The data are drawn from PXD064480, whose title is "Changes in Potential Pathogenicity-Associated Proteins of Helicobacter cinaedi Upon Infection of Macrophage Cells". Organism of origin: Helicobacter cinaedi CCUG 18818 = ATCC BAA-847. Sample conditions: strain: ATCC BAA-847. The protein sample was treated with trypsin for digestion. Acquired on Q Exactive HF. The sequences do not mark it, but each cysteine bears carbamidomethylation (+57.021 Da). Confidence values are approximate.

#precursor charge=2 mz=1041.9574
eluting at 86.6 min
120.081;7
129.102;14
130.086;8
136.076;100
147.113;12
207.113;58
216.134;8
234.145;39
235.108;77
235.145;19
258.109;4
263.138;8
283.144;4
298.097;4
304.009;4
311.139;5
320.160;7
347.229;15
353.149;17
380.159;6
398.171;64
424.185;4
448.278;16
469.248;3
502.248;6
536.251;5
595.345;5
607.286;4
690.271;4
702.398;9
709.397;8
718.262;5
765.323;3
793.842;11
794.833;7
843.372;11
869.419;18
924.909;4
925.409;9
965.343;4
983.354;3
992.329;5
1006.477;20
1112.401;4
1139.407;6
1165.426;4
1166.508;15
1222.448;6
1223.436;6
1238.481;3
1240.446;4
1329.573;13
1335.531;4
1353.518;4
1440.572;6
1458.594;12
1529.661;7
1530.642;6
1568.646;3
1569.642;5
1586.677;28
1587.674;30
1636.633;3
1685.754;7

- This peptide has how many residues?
  The peptide is 17 residues long.

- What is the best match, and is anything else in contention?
  SFYVGAEYCHCNFTLSK
Certainty: confident, 99%

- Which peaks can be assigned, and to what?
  [(136.076, "imm Y"), (235.108, "b2"), (398.171, "b3"), (207.113, "a2"), (234.145, "y2"), (1587.674, "y13 M+1"), (1586.677, "y13"), (1006.477, "y8"), (235.145, "internal YV-CO"), (869.419, "y7"), (448.278, "y4"), (1166.508, "y9"), (347.229, "y3"), (129.102, "y1-H2O"), (1329.573, "y10"), (147.113, "y1"), (843.372, "y14²⁺"), (793.842, "y13²⁺"), (925.409, "y15²⁺ M+1"), (709.397, "y6"), (216.134, "y2-H2O"), (263.138, "internal YV"), (130.086, "y1-NH3"), (320.160, "internal YVG"), (1685.754, "y14"), (1529.661, "y12"), (120.081, "imm F"), (380.159, "b3-H2O"), (595.345, "y5"), (536.251, "b5-H2O"), (311.139, "internal FY"), (1569.642, "y13-NH3"), (258.109, "internal GAE"), (924.909, "y15²⁺"), (607.286, "b6-H2O"), (298.097, "internal CH"), (283.144, "internal FY-CO"), (765.323, "y12²⁺"), (1568.646, "y13-H2O")]

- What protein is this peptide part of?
  Phosphate ABC transporter substrate-binding protein (HCBAA847_0507, A0AAI8QGH7), residues 205 to 221.

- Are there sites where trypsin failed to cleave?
  It has none.

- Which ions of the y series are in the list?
  y1, y2, y3, y4, y5, y6, y7, y8, y9, y10, y12, y13, y14 and y15.